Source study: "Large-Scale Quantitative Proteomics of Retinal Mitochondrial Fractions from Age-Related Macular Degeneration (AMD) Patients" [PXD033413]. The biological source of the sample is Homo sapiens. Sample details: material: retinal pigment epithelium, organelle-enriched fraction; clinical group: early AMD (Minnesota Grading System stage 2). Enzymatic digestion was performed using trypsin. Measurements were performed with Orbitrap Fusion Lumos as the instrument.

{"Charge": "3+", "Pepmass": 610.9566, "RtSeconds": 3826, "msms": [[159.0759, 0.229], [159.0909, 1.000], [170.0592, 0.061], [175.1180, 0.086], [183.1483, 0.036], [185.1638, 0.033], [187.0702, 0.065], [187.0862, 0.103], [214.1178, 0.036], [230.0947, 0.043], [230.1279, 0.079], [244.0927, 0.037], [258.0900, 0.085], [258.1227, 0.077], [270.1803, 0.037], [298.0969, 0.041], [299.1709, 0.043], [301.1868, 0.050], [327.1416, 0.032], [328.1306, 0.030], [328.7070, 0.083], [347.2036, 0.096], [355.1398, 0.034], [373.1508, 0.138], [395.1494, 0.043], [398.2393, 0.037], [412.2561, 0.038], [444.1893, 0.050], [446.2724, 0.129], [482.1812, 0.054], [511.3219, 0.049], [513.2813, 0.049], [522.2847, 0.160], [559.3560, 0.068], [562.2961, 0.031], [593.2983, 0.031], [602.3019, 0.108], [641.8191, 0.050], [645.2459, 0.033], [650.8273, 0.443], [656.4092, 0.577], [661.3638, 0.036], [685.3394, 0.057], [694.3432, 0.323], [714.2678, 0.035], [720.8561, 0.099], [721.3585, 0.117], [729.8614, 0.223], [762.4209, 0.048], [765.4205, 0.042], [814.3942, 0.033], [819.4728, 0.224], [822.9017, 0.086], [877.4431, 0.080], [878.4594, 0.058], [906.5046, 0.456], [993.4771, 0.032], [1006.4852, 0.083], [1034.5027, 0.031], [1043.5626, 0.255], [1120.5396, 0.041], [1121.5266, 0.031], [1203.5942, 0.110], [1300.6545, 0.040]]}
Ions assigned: 175.1180 y1 +R | 347.2036 y3 +AT | 446.2724 y4 +V | 559.3560 y5 +L | 656.4092 y6 +P | 328.7070 y6²⁺ | 819.4728 y7 +Y | 906.5046 y8 +S | 1043.5626 y9 +H | 522.2847 y9²⁺ | 1203.5942 y10 +C(cam) | 602.3019 y10²⁺ | 1300.6545 y11 +P | 650.8273 y11²⁺ | 694.3432 y12²⁺ +S | 729.8614 y13²⁺ +A | 822.9017 y14²⁺ +W | 187.0702 b2 +DA | 373.1508 b3 +W | 444.1893 b4 +A | 513.2813 y9-H2O²⁺ | 593.2983 y10-H2O²⁺ | 641.8191 y11-H2O²⁺ | 685.3394 y12-H2O²⁺ | 720.8561 y13-H2O²⁺ | 814.3942 y14-NH3²⁺ | 355.1398 b3-H2O | 159.0759 a2 | 230.0947 internal PC(cam)-CO | 230.1279 internal AW-CO | 258.0900 internal PC(cam) | 258.1227 internal AW | 298.0969 internal C(cam)H | 395.1494 internal PC(cam)H | 482.1812 internal SPC(cam)H | 645.2459 internal PC(cam)HSY | 159.0909 immonium W | 721.3585 y13-H2O²⁺ 13C
Likeliest peptide: DAWASPC(cam)HSYPLVATR (confidence 99%)
Modified residues: carbamidomethylation on C7; Elemental formula: C81H119N23O24S; Matched intensity: 83%; Bond coverage: 13 of 15; Protein match: Beta-2-syntrophin (SNTB2, Q13425); Residues: 368-383; Species: Homo sapiens; Residues whose order the peaks leave open: D1-A2, A14-T15